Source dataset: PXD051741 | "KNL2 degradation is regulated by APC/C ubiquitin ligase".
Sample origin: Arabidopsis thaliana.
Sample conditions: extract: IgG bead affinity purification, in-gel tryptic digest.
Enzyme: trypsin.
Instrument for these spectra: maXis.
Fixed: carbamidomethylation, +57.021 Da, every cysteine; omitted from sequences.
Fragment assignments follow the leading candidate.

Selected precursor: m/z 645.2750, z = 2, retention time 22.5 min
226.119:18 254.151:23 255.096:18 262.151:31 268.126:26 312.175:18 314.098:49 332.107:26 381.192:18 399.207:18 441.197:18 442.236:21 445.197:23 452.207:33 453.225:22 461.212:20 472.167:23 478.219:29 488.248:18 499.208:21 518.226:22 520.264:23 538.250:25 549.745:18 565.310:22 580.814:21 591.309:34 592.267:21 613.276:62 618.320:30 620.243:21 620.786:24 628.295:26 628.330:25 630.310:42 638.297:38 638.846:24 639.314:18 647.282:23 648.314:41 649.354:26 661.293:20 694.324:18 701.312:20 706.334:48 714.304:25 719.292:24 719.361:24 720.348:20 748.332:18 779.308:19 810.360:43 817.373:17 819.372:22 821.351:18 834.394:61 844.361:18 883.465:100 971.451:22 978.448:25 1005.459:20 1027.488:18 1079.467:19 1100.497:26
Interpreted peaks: 613.276 -> precursor-CH4SO++; 834.394 -> y7; 706.334 -> y6; 591.309 -> y5; 262.151 -> y2; 1100.497 -> y9; 971.451 -> y8; 255.096 -> b2-CH4SO; 817.373 -> y7-NH3
Proposed peptide: [Acetyl]-M[Oxidation]EHQDLTDSR, 99%
PTMs: acetylation on the N-terminus and oxidation on M1 | Formula: C50H80N16O22S | Precursor error: +0.1 ppm | Explained intensity: 19% | Bonds covered: 6 of 9 | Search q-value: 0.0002 | Residues whose order the peaks leave open: L6-D8, S9-R10
Probable co-eluting peptide: DSEIAMGGYQPHHLSHR [z=3] - 312.175 -> y2; 332.107 -> b3; 399.207 -> y3; 649.354 -> y5; 883.465 -> y7